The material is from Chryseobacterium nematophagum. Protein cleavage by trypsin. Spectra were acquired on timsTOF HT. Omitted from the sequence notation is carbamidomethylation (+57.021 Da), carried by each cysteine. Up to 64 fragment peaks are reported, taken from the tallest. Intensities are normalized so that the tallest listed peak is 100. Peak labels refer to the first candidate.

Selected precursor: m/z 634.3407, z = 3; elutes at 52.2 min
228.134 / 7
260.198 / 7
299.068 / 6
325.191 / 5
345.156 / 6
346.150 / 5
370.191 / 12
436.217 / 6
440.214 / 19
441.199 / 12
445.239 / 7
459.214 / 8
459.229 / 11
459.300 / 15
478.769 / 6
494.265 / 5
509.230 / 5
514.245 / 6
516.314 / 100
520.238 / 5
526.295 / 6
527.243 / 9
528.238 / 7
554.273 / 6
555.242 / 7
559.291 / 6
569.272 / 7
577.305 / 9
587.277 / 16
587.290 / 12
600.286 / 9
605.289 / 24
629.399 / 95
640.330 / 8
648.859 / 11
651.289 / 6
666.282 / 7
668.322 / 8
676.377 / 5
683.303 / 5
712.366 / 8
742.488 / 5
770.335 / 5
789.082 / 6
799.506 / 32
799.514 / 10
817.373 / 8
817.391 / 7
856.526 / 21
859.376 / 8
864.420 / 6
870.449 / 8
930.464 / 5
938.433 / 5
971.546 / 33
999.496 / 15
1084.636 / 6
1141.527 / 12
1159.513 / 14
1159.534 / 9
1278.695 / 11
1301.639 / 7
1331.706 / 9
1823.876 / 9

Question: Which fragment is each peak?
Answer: int(GGL) at 228.134, y_2 at 260.198, int(PDID) at 441.199, b_4-H2O at 459.229, y_5 at 459.300, y_6 at 516.314, int(PDIDGG) at 555.242, b_5-H2O at 587.277, b_5 at 605.289, y_7 at 629.399, y_14(2+) at 648.859, y_8 at 742.488, y_9 at 799.506, b_7 at 817.373, y_10 at 856.526, b_8 at 930.464, y_11 at 971.546, y_12 at 1084.636, b_11-H2O at 1141.527, b_11 at 1159.534, y_14-H2O at 1278.695

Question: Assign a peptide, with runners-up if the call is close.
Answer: EIFSQPDIDGGLIGGAALK - very high, 99%

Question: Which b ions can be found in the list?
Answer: b5, b7, b8 and b11.

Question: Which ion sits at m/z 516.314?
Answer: At m/z 516.314: y_6, corresponding to the last 6 residues (GGAALK), charge 1+.

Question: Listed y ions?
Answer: y2, y5, y6, y7, y8, y9, y10, y11, y12 and y14.